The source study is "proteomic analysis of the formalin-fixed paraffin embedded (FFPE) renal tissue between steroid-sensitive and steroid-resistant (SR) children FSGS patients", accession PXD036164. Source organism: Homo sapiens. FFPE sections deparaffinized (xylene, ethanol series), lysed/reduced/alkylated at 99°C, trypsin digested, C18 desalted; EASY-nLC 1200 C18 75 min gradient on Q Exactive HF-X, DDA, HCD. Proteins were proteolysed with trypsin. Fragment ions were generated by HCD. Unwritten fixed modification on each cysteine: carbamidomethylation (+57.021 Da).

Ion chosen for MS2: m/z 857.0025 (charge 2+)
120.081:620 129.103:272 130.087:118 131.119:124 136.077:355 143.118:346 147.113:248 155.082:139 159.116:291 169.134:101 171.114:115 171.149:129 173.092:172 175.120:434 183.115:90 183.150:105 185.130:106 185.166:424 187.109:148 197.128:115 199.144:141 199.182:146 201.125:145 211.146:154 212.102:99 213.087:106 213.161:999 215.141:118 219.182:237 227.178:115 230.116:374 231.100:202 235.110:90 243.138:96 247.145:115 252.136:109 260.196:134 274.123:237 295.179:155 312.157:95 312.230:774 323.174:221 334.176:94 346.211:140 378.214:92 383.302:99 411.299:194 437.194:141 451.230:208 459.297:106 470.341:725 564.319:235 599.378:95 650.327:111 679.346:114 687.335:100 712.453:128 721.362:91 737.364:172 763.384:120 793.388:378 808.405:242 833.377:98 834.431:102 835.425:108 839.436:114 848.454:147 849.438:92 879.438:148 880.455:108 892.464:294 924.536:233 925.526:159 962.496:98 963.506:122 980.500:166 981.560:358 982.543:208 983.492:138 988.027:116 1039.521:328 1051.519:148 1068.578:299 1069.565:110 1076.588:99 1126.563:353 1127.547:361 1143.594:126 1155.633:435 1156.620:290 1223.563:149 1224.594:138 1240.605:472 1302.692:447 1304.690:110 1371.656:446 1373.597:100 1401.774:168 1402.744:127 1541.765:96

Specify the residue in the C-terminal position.
That is lysine (K).

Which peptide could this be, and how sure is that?
VIVVFSSGPDLEPLIK
Assignment confidence: firm

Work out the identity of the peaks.
213.161 is b2; 312.230 is b3; 470.341 is y4; 120.081 is imm F; 1302.692 is y12; 1155.633 is y11; 185.166 is a2; 981.560 is y9; 1068.578 is y10; 129.103 is y1-H2O; 147.113 is y1; 924.536 is y8; 411.299 is b4; 1401.774 is y13; 346.211 is int VVF; 260.196 is y2; 712.453 is y6; 130.087 is y1-NH3; 459.297 is int IVVF; 383.302 is a4; 599.378 is y5; 334.176 is int VFS

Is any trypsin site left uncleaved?
Count: 0.

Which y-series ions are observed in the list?
y1, y2, y4, y5, y6, y8, y9, y10, y11, y12 and y13.

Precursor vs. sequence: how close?
The error is +8.4 ppm, given a calculated m/z of 856.9953.